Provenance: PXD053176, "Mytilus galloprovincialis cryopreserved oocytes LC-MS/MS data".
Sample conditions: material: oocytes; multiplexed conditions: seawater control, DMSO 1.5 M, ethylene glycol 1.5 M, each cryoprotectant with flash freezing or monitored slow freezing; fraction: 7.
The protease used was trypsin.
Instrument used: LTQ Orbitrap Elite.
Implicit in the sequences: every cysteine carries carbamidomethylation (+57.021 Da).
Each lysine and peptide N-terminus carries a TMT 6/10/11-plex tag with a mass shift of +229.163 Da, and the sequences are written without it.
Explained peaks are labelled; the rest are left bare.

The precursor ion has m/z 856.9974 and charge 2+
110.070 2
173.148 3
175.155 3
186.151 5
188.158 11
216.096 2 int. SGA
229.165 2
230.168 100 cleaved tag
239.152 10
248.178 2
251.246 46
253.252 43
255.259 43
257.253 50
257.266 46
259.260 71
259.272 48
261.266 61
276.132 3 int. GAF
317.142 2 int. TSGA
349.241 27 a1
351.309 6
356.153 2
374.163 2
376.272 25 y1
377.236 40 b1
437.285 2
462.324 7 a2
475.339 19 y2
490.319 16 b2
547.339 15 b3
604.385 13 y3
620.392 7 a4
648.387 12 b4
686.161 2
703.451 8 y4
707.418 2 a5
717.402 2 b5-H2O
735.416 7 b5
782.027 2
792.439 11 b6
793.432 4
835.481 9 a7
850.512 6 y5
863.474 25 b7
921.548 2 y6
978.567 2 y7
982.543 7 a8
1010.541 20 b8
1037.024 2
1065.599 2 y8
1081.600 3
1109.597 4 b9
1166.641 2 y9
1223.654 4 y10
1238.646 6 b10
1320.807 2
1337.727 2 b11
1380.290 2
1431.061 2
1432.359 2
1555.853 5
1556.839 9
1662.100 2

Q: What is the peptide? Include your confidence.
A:
- FLGTSGAFVEVK, probability 99%

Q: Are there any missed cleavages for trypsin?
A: None.

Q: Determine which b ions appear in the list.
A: b1, b2, b3, b4, b5, b6, b7, b8, b9, b10 and b11.